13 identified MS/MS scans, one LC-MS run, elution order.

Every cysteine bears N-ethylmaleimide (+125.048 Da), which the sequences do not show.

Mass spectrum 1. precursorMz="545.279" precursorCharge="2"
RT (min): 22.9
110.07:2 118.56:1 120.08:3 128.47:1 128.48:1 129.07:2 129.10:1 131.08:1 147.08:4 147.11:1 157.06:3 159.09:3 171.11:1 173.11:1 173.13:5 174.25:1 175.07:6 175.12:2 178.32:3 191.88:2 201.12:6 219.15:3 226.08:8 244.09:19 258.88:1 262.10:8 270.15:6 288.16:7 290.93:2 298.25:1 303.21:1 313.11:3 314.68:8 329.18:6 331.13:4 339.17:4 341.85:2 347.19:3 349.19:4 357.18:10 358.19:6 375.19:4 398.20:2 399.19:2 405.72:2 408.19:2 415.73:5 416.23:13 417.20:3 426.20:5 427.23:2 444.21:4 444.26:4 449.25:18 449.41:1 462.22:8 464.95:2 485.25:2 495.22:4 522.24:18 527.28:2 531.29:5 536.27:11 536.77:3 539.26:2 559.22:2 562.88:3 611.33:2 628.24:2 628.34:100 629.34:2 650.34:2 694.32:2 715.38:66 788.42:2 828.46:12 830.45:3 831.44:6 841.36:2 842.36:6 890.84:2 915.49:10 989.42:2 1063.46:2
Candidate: SSSLSPSPATR, very high
Bond coverage: 7 of 10
Peak identities: y1 175.12, y4 444.26, y5 531.29, y6 628.34, y6 2+ 314.68, y7 715.38, y7 2+ 358.19, y8 828.46, y9 915.49, b2 175.07, b3 262.10, b4 375.19, b5 462.22, y4-NH3 427.23, y6-NH3 611.33, y7-H2O 2+ 349.19, y9-H2O 2+ 449.25, b2-H2O 157.06, b3-H2O 244.09, b4-H2O 357.18, b5-H2O 444.21, a2 147.08, prec-H2O 2+ 536.27, prec-NH3 2+ 536.77, internal-SL-CO 173.13, internal-SL 201.12, internal-PAT 270.15, internal-SSL 288.16

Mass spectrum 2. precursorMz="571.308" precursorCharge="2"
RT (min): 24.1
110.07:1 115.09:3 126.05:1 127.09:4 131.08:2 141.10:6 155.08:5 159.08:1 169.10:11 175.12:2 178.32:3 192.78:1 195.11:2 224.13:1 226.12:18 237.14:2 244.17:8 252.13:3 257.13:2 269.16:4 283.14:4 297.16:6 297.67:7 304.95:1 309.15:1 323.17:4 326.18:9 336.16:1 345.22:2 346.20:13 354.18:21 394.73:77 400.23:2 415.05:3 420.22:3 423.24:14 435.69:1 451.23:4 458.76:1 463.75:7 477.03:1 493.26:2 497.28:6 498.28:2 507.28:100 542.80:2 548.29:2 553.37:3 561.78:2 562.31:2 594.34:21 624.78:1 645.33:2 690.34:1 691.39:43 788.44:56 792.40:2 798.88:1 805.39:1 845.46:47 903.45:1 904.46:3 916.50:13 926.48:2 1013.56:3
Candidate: GAPAGPPPPPQR, very high
Bond coverage: 10 of 11
Peak identities: y1 175.12, y3 400.23, y4 497.28, y5 594.34, y6 691.39, y6 2+ 346.20, y7 788.44, y7 2+ 394.73, y8 845.46, y8 2+ 423.24, y9 916.50, y9 2+ 458.76, y10 1013.56, y10 2+ 507.28, y11 2+ 542.80, b3 226.12, b4 297.16, b5 354.18, b6 451.23, b7 548.29, b8 645.33, b5-H2O 336.16, a4 269.16, a5 326.18, prec-H2O 2+ 562.31, internal-GP-CO 127.09, internal-AP-CO 141.10, internal-GP 155.08, internal-AP 169.10, internal-PP 195.11, internal-GPP 252.13, internal-PPQ 323.17, internal-PPPQ 420.22

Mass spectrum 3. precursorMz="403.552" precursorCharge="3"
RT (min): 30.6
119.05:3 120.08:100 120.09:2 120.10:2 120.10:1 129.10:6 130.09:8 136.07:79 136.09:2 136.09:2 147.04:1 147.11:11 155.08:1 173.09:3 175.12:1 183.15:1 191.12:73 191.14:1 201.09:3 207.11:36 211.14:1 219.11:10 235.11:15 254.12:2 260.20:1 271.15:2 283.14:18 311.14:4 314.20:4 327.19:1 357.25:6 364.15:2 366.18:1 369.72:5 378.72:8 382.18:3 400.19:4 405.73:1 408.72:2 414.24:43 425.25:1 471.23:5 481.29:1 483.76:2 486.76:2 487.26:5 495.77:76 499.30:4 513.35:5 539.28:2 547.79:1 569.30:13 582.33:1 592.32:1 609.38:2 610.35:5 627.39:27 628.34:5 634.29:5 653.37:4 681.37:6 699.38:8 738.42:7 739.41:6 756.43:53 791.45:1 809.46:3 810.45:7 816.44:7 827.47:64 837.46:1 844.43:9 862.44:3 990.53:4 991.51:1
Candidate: AFYAENRPLK, very high
Bond coverage: 9 of 9
Peak identities: y1 147.11, y2 260.20, y3 357.25, y4 513.35, y5 627.39, y5 2+ 314.20, y6 756.43, y6 2+ 378.72, y7 827.47, y7 2+ 414.24, y8 990.53, y8 2+ 495.77, y9 2+ 569.30, b2 219.11, b3 382.18, y1-H2O 129.10, y1-NH3 130.09, y6-H2O 738.42, y6-NH3 739.41, y6-H2O 2+ 369.72, y7-H2O 809.46, y7-NH3 810.45, y7-NH3 2+ 405.73, y8-H2O 2+ 486.76, y8-NH3 2+ 487.26, a2 191.12, internal-AE-CO 173.09, internal-PL-CO 183.15, internal-AE 201.09, internal-YA-CO 207.11, internal-PL 211.14, internal-YA 235.11, internal-NR 271.15, internal-FY-CO 283.14, internal-FY 311.14, internal-YAE 364.15, internal-ENR 400.19, internal-AENR 471.23, internal-NRPL 481.29, imm(F) 120.08, imm(Y) 136.07

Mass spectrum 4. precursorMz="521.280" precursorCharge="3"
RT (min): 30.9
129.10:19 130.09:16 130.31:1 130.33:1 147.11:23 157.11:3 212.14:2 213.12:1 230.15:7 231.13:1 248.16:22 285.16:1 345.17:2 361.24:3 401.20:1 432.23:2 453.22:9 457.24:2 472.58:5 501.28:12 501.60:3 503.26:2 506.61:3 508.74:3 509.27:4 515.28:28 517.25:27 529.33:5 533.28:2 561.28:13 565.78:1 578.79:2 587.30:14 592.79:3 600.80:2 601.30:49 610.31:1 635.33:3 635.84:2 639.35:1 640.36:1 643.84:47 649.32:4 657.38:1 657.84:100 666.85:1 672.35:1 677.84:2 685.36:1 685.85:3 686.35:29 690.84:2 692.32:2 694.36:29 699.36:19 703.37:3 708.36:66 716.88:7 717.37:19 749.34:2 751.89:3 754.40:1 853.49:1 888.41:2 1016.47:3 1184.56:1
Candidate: RQFEMGRQPALTK, very high
Bond coverage: 12 of 12
Peak identities: y1 147.11, y2 248.16, y3 361.24, y5 529.33, y9 2+ 501.28, y12 2+ 703.37, b2 285.16, b3 432.23, b4 561.28, b5 692.32, b6 749.34, b7 2+ 453.22, b8 2+ 517.25, b9 2+ 565.78, b10 2+ 601.30, b11 2+ 657.84, b12 2+ 708.36, y1-H2O 129.10, y1-NH3 130.09, y2-H2O 230.15, y2-NH3 231.13, y6-NH3 640.36, y8-NH3 853.49, y12-H2O 2+ 694.36, b7-NH3 888.41, b8-NH3 1016.47, b8-NH3 2+ 508.74, b10-NH3 1184.56, b10-NH3 2+ 592.79, b11-NH3 2+ 649.32, b12-H2O 2+ 699.36, a4 533.28, prec-H2O 3+ 515.28, internal-MGR 345.17

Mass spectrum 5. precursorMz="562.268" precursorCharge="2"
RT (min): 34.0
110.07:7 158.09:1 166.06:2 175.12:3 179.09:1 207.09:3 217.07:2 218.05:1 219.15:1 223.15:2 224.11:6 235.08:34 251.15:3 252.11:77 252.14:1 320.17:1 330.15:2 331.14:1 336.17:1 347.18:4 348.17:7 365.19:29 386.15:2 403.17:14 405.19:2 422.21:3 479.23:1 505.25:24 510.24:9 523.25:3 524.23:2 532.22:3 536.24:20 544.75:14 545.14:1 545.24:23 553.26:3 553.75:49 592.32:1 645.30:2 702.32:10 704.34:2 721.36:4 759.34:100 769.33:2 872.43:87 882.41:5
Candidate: NHLGGIECR, very high
Bond coverage: 8 of 8
Peak identities: y1 175.12, y2 403.17, y3 532.22, y4 645.30, y5 702.32, y6 759.34, y7 872.43, y8 2+ 505.25, b2 252.11, b3 365.19, b4 422.21, b5 479.23, b6 592.32, b7 721.36, y1-NH3 158.09, y2-NH3 386.15, b2-NH3 235.08, b3-H2O 347.18, b3-NH3 348.17, b4-NH3 405.19, b7-NH3 704.34, a2 224.11, prec-H2O 2+ 553.26, prec-NH3 2+ 553.75, internal-HL-CO 223.15, internal-HL 251.15, imm(H) 110.07

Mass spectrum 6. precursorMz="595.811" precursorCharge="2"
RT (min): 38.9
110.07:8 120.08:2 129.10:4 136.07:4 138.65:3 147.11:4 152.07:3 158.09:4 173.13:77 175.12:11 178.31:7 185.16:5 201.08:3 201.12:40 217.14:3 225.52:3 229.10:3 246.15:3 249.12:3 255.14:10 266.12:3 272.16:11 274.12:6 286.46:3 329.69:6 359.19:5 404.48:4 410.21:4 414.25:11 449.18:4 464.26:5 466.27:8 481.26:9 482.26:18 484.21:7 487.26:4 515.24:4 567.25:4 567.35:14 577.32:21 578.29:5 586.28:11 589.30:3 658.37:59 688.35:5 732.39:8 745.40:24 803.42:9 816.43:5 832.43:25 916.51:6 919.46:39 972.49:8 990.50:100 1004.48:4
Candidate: TVASSSPFPAAR, very high
Bond coverage: 8 of 11
Peak identities: y1 175.12, y2 246.15, y4 414.25, y6 658.37, y6 2+ 329.69, y7 745.40, y8 832.43, y9 919.46, y10 990.50, b2 201.12, b3 272.16, b4 359.19, y1-NH3 158.09, y10-H2O 972.49, b6-H2O 515.24, a2 173.13, imm(F) 120.08

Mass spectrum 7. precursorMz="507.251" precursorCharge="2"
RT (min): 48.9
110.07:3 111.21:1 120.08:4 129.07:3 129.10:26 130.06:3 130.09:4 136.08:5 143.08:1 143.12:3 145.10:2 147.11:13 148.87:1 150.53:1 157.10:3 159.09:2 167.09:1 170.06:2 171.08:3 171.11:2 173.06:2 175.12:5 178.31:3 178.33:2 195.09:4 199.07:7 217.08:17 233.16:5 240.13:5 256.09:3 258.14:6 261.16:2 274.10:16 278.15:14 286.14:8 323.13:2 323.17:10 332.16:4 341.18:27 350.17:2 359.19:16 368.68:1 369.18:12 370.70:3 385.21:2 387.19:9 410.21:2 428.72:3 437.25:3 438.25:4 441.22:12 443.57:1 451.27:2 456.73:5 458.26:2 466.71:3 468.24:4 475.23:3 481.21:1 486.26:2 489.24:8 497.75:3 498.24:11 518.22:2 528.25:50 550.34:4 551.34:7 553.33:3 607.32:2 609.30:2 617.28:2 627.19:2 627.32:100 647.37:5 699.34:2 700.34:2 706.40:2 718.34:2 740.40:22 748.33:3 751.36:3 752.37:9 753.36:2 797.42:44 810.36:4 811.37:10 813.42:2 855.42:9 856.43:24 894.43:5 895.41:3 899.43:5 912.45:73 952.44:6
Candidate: TDGIVSYMK, very high
Bond coverage: 8 of 8
Peak identities: y1 147.11, y2 278.15, y3 441.22, y4 528.25, y5 627.32, y6 740.40, y6 2+ 370.70, y7 797.42, y8 912.45, y8 2+ 456.73, b2 217.08, b3 274.10, b4 387.19, b5 486.26, y1-H2O 129.10, y1-NH3 130.09, y8-H2O 894.43, b2-H2O 199.07, b3-H2O 256.09, b4-H2O 369.18, b5-H2O 468.24, b7-H2O 718.34, a4 359.19, a5 458.26, prec-H2O 2+ 498.24, internal-GI-CO 143.12, internal-GI 171.11, internal-DG 173.06, internal-DGI 286.14, internal-VSY-H2O 332.16, internal-VSY 350.17, internal-DGIV 385.21, internal-VSYM 481.21, imm(Y) 136.08

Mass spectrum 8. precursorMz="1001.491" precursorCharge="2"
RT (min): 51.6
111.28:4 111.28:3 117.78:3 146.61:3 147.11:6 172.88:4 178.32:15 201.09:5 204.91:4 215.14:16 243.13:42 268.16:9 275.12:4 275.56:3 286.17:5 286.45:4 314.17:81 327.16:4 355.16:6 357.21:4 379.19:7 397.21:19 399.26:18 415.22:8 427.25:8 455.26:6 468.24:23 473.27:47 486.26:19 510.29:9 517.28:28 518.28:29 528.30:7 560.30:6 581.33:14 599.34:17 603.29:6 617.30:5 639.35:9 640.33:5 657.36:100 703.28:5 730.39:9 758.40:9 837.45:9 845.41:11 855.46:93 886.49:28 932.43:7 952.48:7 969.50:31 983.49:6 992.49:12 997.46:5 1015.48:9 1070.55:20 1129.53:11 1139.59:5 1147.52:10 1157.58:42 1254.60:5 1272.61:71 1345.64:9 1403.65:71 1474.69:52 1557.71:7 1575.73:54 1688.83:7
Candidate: IEALTAMDSTNPTPSPTQK, very high
Bond coverage: 15 of 18
Peak identities: y1 147.11, y4 473.27, y5 560.30, y6 657.36, y7 758.40, y8 855.46, y9 969.50, y10 1070.55, y11 1157.58, y12 1272.61, y13 1403.65, y14 1474.69, y15 1575.73, y16 1688.83, b2 243.13, b3 314.17, b4 427.25, b5 528.30, b6 599.34, b7 730.39, b8 845.41, b9 932.43, b11 1147.52, b13 1345.64, y4-H2O 455.26, y6-H2O 639.35, y6-NH3 640.33, y8-H2O 837.45, y9-NH3 952.48, y11-H2O 1139.59, y12-H2O 1254.60, y15-H2O 1557.71, b5-H2O 510.29, b6-H2O 581.33, b10-H2O 1015.48, b11-H2O 1129.53, a2 215.14, a3 286.17, a4 399.26, prec-H2O 2+ 992.49, internal-EA 201.09, internal-PTQ 327.16, internal-EALT 415.22

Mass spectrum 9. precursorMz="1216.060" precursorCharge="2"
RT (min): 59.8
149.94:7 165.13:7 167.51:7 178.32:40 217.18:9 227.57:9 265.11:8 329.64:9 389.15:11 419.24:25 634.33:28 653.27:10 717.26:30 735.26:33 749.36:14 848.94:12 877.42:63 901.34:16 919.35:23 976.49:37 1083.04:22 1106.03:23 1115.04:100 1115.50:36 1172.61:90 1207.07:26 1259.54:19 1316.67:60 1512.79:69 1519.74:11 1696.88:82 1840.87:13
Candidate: DSPM[+15.9949]GSGSPSPVGSPVVGADGSAPFR, high
Bond coverage: 10 of 25
Peak identities: y3 419.24, y6 634.33, y7 749.36, y9 877.42, y10 976.49, y12 1172.61, y14 1316.67, y16 1512.79, y18 1696.88, y18 2+ 848.94, y24 2+ 1115.04, b8 735.26, b10 919.35, y24-CH4SO 2+ 1083.04, y24-H2O 2+ 1106.03, b8-H2O 717.26, b10-H2O 901.34, prec-H2O 2+ 1207.07, internal-SPM[+15.9949]G 389.15

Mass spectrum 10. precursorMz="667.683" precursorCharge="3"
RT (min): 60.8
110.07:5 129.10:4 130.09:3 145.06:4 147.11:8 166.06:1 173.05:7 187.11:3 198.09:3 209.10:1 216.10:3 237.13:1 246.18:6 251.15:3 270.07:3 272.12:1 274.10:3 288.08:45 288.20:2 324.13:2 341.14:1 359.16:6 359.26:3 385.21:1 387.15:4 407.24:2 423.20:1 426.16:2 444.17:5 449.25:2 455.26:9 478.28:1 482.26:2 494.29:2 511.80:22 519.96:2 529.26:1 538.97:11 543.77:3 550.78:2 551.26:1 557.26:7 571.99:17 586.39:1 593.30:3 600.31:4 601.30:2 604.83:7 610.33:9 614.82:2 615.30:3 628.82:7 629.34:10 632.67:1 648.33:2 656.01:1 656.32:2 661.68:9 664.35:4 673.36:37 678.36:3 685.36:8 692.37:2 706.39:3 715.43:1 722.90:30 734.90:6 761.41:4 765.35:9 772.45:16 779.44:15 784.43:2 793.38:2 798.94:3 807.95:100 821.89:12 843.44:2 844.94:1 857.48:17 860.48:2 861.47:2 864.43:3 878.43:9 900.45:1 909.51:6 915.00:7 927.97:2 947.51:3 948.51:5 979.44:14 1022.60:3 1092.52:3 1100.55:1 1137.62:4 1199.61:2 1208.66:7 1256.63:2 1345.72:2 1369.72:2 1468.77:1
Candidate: DGDVGLVHADLHGENILVK, very high
Bond coverage: 18 of 18
Peak identities: y1 147.11, y2 246.18, y3 359.26, y5 586.39, y6 715.43, y7 772.45, y8 909.51, y8 2+ 455.26, y9 1022.60, y9 2+ 511.80, y10 1137.62, y11 1208.66, y11 2+ 604.83, y12 1345.72, y12 2+ 673.36, y13 2+ 722.90, y14 2+ 779.44, y15 2+ 807.95, y16 2+ 857.48, y16 3+ 571.99, y17 2+ 915.00, y17 3+ 610.33, y18 3+ 629.34, b2 173.05, b3 288.08, b4 387.15, b5 444.17, b6 557.26, b7 656.32, b8 793.38, b10 979.44, b11 1092.52, b12 2+ 615.30, b15 2+ 765.35, b16 2+ 821.89, b17 2+ 878.43, b18 2+ 927.97, y1-H2O 129.10, y1-NH3 130.09, y12-H2O 2+ 664.35, y15-H2O 2+ 798.94, b3-H2O 270.07, b5-H2O 426.16, a2 145.06, a4 359.16, a6 529.26, prec-H2O 3+ 661.68, internal-HA 209.10, internal-VH 237.13, internal-LH 251.15, internal-GDV 272.12, internal-HAD 324.13, internal-DVGL 385.21, internal-GLVH 407.24, internal-VHAD 423.20, imm(H) 110.07

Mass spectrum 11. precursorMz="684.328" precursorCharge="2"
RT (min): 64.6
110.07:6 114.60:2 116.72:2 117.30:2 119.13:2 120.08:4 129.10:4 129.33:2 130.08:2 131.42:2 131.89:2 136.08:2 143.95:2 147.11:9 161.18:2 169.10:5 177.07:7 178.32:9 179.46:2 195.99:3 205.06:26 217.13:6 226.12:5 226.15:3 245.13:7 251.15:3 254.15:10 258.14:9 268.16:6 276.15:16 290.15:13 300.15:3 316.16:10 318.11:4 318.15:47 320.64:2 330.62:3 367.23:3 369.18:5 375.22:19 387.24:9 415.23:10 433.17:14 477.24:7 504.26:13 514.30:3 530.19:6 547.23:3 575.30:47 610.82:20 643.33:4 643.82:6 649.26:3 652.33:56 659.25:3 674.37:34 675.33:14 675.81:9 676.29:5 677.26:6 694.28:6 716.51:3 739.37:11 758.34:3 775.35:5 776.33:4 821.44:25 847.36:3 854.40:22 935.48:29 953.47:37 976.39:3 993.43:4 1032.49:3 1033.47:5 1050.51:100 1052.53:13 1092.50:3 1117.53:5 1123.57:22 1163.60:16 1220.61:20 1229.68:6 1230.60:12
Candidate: M[+15.9949]GIDNFVAEVEK, very high
Bond coverage: 11 of 11
Peak identities: y1 147.11, y2 276.15, y3 375.22, y4 504.26, y5 575.30, y6 674.37, y7 821.44, y8 935.48, y9 1050.51, y10 1163.60, y11 1220.61, b2 205.06, b3 318.15, b4 433.17, b6 694.28, b9 993.43, b10 1092.50, y1-H2O 129.10, y1-NH3 130.08, y2-H2O 258.14, y9-H2O 1032.49, y9-NH3 1033.47, b3-CH4SO 254.15, b4-CH4SO 369.18, b5-NH3 530.19, b6-NH3 677.26, b7-NH3 776.33, b8-NH3 847.36, a2 177.07, a3 290.15, prec-CH4SO 2+ 652.33, prec-H2O 2+ 675.33, prec-NH3 2+ 675.81, imm(F) 120.08
Another precursor seems to contribute: FPAVVDYVASGSR/2 at m/z 684.35, with b2 245.13, b3 316.16, b4 415.23, y5 477.24, b5 514.30, y7 739.37, y8 854.40, y9 953.47, y10 1052.53, y11 1123.57

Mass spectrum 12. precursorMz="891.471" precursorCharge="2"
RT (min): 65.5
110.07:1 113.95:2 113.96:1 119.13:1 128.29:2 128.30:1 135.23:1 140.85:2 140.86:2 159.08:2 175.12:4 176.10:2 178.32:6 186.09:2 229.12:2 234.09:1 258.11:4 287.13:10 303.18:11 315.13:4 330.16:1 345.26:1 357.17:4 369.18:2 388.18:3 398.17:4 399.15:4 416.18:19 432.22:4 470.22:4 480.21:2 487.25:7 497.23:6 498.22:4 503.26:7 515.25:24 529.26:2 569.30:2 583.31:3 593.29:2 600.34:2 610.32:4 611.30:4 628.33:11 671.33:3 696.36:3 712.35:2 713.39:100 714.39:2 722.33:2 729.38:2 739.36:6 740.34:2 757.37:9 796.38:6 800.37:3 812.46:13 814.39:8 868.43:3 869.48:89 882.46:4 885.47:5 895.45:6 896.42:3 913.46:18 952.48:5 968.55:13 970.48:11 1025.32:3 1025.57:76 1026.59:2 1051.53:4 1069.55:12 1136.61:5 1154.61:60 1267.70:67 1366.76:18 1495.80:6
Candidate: TGQEVLEGVGVPLAEQR, very high
Bond coverage: 14 of 16
Peak identities: y1 175.12, y2 303.18, y3 432.22, y4 503.26, y6 713.39, y7 812.46, y8 869.48, y9 968.55, y10 1025.57, y11 1154.61, y12 1267.70, y13 1366.76, y14 1495.80, b2 159.08, b3 287.13, b4 416.18, b5 515.25, b6 628.33, b7 757.37, b8 814.39, b9 913.46, b10 970.48, b11 1069.55, y6-NH3 696.36, y11-H2O 1136.61, y11-NH3 2+ 569.30, b4-H2O 398.17, b4-NH3 399.15, b5-H2O 497.23, b5-NH3 498.22, b6-H2O 610.32, b6-NH3 611.30, b7-H2O 739.36, b7-NH3 740.34, b8-H2O 796.38, b9-H2O 895.45, b10-H2O 952.48, b11-H2O 1051.53, a4 388.18, a5 487.25, a7 729.38, a9 885.47, prec-H2O 2+ 882.46, internal-GQ 186.09, internal-EV 229.12, internal-QE 258.11, internal-GQE 315.13, internal-QEV 357.17

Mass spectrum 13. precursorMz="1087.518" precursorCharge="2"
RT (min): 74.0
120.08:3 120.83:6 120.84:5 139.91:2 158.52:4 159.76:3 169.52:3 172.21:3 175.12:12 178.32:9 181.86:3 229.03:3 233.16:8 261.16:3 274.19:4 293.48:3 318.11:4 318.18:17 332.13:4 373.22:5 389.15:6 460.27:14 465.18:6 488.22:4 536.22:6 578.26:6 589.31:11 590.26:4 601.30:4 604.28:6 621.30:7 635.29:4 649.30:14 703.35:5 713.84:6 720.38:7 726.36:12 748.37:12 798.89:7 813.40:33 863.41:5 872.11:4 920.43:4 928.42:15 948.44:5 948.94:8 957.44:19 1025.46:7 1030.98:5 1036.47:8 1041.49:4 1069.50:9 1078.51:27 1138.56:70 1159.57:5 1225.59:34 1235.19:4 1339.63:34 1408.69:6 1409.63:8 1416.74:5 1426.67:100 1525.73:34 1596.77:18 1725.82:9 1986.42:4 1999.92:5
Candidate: LFGMEAVSNSPIDSHEWVR, very high
Bond coverage: 17 of 18
Peak identities: y1 175.12, y2 274.19, y3 460.27, y4 589.31, y5 726.36, y6 813.40, y7 928.42, y9 1138.56, y10 1225.59, y11 1339.63, y12 1426.67, y12 2+ 713.84, y13 1525.73, y14 1596.77, y14 2+ 798.89, y15 1725.82, y15 2+ 863.41, y17 2+ 957.44, y18 2+ 1030.98, b2 261.16, b3 318.18, b5 578.26, b6 649.30, b7 748.37, b10 1036.47, b18 1999.92, y12-NH3 1409.63, y16-NH3 2+ 920.43, y17-H2O 2+ 948.44, y17-NH3 2+ 948.94, a2 233.16, a6 621.30, a7 720.38, prec-H2O 2+ 1078.51, internal-GME 318.11, internal-MEA 332.13, internal-FGME 465.18, imm(F) 120.08

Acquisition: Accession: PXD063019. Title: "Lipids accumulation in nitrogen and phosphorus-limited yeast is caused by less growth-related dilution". Species listed for the study: Yarrowia lipolytica and Rhodotorula toruloides. Enzymatic digestion was performed using trypsin. Method used for fragmentation: HCD.